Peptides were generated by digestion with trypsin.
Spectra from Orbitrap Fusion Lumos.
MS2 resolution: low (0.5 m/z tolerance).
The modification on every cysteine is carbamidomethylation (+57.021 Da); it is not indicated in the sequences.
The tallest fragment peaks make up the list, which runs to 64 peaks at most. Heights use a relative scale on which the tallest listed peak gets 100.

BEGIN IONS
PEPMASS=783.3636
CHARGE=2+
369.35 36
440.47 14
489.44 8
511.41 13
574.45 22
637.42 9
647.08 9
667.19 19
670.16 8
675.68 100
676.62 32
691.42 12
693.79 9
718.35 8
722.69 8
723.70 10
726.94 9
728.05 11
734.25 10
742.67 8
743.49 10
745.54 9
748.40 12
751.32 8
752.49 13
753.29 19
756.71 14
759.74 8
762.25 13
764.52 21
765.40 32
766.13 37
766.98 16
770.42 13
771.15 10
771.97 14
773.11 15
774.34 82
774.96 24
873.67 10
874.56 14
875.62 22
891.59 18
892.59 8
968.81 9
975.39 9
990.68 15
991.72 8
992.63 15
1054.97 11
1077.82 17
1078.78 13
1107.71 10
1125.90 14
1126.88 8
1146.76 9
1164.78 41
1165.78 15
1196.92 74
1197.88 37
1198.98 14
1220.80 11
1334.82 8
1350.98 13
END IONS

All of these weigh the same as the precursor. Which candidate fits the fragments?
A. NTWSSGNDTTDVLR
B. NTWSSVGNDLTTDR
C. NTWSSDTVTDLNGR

NTWSSDTVTDLNGR, choice C. How many b and y ions does each candidate match? 6 for A, 7 for B and 15 for C.

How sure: 99%
Assigned peaks: 489.44 b4; 574.45 y5; 675.68 y6; 676.62 y6 isotope; 691.42 b6; 764.52 a7; 774.34 precursor-H2O++; 874.56 b8-NH3; 875.62 y8; 891.59 b8; 892.59 b8 isotope; 990.68 y9; 991.72 y9 isotope; 992.63 b9; 1077.82 y10; 1078.78 y10 isotope; 1107.71 b10; 1146.76 y11-H2O; 1164.78 y11; 1165.78 y11 isotope; 1220.80 b11; 1334.82 b12